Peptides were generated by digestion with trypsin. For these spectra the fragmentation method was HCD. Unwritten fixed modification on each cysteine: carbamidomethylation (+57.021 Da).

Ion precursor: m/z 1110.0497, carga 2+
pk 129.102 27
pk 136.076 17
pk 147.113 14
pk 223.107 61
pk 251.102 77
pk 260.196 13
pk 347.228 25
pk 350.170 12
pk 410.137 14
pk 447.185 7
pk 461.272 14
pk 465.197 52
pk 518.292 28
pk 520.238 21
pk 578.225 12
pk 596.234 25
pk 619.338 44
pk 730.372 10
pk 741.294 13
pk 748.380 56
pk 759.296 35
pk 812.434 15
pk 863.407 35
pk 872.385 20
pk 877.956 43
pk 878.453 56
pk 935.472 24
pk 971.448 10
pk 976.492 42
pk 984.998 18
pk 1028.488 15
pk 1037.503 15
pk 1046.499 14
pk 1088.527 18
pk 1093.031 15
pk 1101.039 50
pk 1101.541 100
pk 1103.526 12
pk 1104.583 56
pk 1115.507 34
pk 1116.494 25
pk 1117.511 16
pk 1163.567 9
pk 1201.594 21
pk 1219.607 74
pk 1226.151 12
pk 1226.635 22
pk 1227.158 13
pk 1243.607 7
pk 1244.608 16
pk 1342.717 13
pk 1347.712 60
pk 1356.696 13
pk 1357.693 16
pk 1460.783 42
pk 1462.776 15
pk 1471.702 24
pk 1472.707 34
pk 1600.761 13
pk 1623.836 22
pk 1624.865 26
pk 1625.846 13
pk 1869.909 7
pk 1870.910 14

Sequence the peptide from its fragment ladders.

The precursor ion at m/z 1110.0497 carries charge 2+, so its neutral mass is 2218.085 Da.

y ions: C-terminus first, starting mass water plus a proton (19.018):
y1 147.113: +128.095 = K
y2 260.196: +113.083 = L/I
y3 347.228: +87.032 = S
y4 461.272: +114.044 = N
y5 518.292: +57.020 = G
y6 619.338: +101.046 = T
y7 748.380: +129.042 = E
y8 863.407: +115.027 = D
y9 976.492: +113.085 = L/I
y10 1104.583: +128.091 = K
y11 1219.607: +115.024 = D
y12 1347.712: +128.105 = K
y13 1460.783: +113.071 = L/I
y14 1623.836: +163.053 = Y
y16 1869.909: +246.073 = a gap that could be D + M
End of the y ladder to MH+: 349.18 = an unread stretch

b series, N-terminal residue first, counted from a proton (1.007):
b2 251.102: +250.095 = a gap that could be S + Y
b3 350.170: +99.068 = V
b4 465.197: +115.027 = D
b5 596.234: +131.037 = M
b6 759.296: +163.062 = Y
b7 872.385: +113.089 = L/I
b9 1115.507: +243.122 = a gap that could be D + K, or R + S
b10 1243.607: +128.100 = K
b11 1356.696: +113.089 = L/I
b13 1600.761: +244.065 = a gap that could be D + E

From these steps alone: [gap 250.095]VDMYLKDKLDETGNSLK. Leu and Ile weigh the same, so both are written L.

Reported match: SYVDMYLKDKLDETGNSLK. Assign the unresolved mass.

- SY: calculated 250.095, observed 250.095
Its calculated mass is 2218.083 Da, and the precursor gives 2218.085.

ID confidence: firm, 99%
Matched peaks:
129.102,y1-H2O
136.076,Imm-Y
147.113,y1
223.107,a2
251.102,b2
260.196,y2
347.228,y3
350.170,b3
410.137,int(DMY)
447.185,b4-H2O
461.272,y4
465.197,b4
518.292,y5
578.225,b5-H2O
596.234,b5
619.338,y6
730.372,y7-H2O
741.294,b6-H2O
748.380,y7
759.296,b6
812.434,y14++
863.407,y8
872.385,b7
877.956,y15++
878.453,y15++ iso1
935.472,y16++
971.448,b17-H2O++
976.492,y9
984.998,y17++
1028.488,b18-NH3++
1101.039,parent-H2O++
1101.541,parent-NH3++
1104.583,y10
1115.507,b9
1201.594,y11-H2O
1219.607,y11
1243.607,b10
1347.712,y12
1356.696,b11
1357.693,b11 iso1
1460.783,y13
1471.702,b12
1472.707,b12 iso1
1600.761,b13
1623.836,y14
1869.909,y16
1870.910,y16 iso1